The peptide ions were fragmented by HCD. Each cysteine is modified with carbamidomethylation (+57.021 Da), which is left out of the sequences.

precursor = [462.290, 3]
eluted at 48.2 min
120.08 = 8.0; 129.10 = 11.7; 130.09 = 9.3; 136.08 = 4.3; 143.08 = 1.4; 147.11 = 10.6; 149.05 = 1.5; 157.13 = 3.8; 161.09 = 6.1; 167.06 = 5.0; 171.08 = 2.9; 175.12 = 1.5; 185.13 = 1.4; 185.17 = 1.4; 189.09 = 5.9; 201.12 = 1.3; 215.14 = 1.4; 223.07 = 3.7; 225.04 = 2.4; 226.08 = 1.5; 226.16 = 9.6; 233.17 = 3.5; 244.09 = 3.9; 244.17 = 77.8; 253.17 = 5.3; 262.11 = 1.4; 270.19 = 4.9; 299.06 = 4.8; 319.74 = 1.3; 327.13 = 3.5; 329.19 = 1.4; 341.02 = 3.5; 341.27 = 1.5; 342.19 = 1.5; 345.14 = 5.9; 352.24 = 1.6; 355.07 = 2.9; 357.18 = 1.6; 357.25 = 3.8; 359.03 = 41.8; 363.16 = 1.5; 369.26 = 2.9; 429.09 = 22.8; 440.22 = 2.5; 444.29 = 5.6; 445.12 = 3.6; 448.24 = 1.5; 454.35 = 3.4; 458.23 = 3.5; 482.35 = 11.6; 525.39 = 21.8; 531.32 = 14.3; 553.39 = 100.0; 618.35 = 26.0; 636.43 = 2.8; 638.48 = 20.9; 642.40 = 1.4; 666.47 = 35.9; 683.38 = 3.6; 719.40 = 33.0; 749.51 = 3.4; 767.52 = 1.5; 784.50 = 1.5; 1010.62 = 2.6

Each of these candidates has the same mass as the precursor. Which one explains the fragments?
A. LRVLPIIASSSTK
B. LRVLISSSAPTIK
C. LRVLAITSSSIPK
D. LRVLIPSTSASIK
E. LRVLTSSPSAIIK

Choice C, LRVLAITSSSIPK.

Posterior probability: 0.99
Annotation:
129.10: y(1)-H2O
130.09: y(1)-NH3
147.11: y(1)
157.13: int(LA-CO)
161.09: int(TS-CO)
171.08: int(TS-H2O)
185.13: int(LA)
189.09: int(TS)
201.12: int(SI)
215.14: int(IT)
226.16: y(2)-H2O
233.17: b(4)-NH3++
244.09: int(SSS-H2O)
244.17: y(2)
253.17: b(2)-NH3
262.11: int(SSS)
270.19: b(2)
341.27: a(3)
352.24: b(3)-NH3
357.25: y(3)
363.16: int(TSSS)
369.26: b(3)
444.29: y(4)
454.35: a(4)
482.35: b(4)
525.39: a(5)
531.32: y(5)
553.39: b(5)
618.35: y(6)
638.48: a(6)
666.47: b(6)
719.40: y(7)
749.51: b(7)-H2O
767.52: b(7)